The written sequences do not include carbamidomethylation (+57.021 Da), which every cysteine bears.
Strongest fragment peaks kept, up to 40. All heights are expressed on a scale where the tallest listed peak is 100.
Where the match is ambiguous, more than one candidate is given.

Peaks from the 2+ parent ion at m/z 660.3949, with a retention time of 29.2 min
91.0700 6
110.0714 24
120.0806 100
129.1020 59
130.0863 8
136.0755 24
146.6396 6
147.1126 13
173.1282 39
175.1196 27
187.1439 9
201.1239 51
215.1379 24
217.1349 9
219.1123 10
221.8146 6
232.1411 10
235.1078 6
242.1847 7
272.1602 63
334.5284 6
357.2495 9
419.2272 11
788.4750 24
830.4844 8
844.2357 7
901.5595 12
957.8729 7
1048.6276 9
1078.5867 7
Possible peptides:
#1 SLAFLKPLFQR	secure, 99%
Mods: none
Molecular formula: C64H102N16O14
Mass error: -0.7 ppm
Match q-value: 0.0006
Order not shown by the fragments: S1-L2, K6-Q10
Peak labels:
- imm F, 120.08
- b3, 272.16
- b2, 201.12
- a2, 173.13
- y1, 175.12
- y6, 788.48
- y7, 901.56
- b4, 419.23
- internal AF, 219.11
- y8, 1048.63
- internal LK, 242.18

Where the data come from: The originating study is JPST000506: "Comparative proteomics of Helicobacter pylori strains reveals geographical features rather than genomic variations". The sample: organism: Helicobacter pylori. Digestion protease: trypsin.